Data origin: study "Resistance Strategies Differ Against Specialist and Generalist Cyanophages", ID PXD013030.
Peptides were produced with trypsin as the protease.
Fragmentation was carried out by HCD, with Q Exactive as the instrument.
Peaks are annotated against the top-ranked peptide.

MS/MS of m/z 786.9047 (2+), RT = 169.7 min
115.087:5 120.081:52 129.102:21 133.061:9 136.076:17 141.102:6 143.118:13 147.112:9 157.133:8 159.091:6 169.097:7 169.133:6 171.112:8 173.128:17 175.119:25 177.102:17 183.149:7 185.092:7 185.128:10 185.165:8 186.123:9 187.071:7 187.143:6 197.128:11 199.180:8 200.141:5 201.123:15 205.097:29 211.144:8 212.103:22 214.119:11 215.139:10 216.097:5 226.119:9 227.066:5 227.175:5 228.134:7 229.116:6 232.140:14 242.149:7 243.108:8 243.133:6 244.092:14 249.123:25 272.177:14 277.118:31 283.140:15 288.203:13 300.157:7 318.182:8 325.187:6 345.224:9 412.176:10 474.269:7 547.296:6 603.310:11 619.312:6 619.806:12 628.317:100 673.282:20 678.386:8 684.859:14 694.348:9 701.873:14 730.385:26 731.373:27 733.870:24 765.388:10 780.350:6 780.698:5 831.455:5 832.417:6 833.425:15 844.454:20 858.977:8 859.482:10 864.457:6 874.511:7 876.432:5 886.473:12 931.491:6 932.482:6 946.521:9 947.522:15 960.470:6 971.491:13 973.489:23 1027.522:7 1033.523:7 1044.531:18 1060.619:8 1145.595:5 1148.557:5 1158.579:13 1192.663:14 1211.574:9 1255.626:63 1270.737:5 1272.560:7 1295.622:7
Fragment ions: 175.119 y1 +R | 232.140 y2 +G | 345.224 y3 +L | 474.269 y4 +E | 603.310 y5 +E | 731.373 y6 +Q | 844.454 y7 +L | 973.489 y8 +E | 1044.531 y9 +A | 1158.579 y10 +N | 1255.626 y11 +P | 628.317 y11 2+ | 684.859 y12 2+ +L | 205.097 b2 +GF | 318.182 b3 +L | 619.312 y11-H2O 2+ | 619.806 y11-NH3 2+ | 177.102 a2 | 283.140 int. PNA | 300.157 int. ELG | 325.187 int. LPN | 120.081 immonium F
Possible peptides:
#1 GFLPNAELQEELGR - 99%
Modified residues: none
Calculated monoisotopic mass: 1571.7944 Da
Mass error: +0.3 ppm
Bonds covered: 12 of 13
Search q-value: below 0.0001
Measured neutral mass: 1571.795 Da